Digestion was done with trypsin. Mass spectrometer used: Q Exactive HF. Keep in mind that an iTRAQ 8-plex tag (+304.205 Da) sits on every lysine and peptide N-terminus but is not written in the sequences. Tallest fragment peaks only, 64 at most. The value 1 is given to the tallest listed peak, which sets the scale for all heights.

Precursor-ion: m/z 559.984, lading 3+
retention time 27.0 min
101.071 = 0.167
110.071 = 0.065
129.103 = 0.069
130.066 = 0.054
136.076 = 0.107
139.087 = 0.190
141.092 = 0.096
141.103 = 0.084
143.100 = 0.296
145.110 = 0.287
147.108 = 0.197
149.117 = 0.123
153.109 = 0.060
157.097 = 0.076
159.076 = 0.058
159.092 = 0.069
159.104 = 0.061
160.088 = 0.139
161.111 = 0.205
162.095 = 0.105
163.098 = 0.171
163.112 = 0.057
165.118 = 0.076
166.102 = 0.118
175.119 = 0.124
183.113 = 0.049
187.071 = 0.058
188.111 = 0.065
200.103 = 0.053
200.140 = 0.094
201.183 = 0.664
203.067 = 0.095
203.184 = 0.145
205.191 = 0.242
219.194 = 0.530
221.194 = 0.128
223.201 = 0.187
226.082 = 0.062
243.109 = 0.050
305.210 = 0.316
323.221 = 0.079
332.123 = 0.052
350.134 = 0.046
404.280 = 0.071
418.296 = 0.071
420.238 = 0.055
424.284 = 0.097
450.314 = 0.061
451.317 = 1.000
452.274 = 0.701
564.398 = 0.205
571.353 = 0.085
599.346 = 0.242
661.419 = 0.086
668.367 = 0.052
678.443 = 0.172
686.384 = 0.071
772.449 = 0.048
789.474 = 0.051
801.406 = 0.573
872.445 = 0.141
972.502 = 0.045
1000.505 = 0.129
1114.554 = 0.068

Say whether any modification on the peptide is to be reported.
Modifications to report: none.

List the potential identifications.
FFSDAQNLK
Probability: 0.99

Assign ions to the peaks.
451.317 is y1; 452.274 is b1; 801.406 is b4; 305.210 is tag ion; 599.346 is b2; 564.398 is y2; 678.443 is y3; 101.071 is imm(Q); 872.445 is b5; 1000.505 is b6; 424.284 is a1; 661.419 is y3-NH3; 571.353 is a2; 686.384 is b3; 1114.554 is b7; 332.123 is int FSD-H2O; 668.367 is b3-H2O; 789.474 is y4-NH3; 350.134 is int FSD; 972.502 is a6